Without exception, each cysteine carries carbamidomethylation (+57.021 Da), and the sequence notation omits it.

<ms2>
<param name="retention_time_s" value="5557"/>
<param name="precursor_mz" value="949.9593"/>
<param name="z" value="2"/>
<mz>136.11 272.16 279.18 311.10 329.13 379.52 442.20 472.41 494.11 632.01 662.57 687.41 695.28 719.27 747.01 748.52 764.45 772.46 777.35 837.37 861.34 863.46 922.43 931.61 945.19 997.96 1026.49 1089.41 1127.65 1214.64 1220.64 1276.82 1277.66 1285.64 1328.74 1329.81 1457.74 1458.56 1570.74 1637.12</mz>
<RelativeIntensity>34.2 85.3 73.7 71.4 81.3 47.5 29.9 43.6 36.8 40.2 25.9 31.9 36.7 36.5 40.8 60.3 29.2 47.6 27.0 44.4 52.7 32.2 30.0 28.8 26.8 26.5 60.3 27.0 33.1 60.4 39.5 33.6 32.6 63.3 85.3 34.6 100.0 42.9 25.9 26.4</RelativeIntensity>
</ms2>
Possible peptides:
- [+42.0106]-ATNLENSTYDLYSIPR	0.80
What each peak is:
1457.74	y12
272.16	y2
1328.74	y11
329.13	b3
311.10	b3-H2O
1214.64	y10
1026.49	y8
748.52	y6
772.46	b7
472.41	y4
1458.56	y12 isotope
1329.81	y11 isotope
136.11	imm Y
1127.65	y9
863.46	y7
442.20	b4
777.35	y13-H2O 2+ or y13-NH3 2+
1570.74	y13

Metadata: Source species: Danio rerio. Sample details: material: extracellular vesicles. The protease here was trypsin. Acquisition details: instrument LTQ Orbitrap, fragmentation HCD. Fragment tolerance: 0.5 m/z.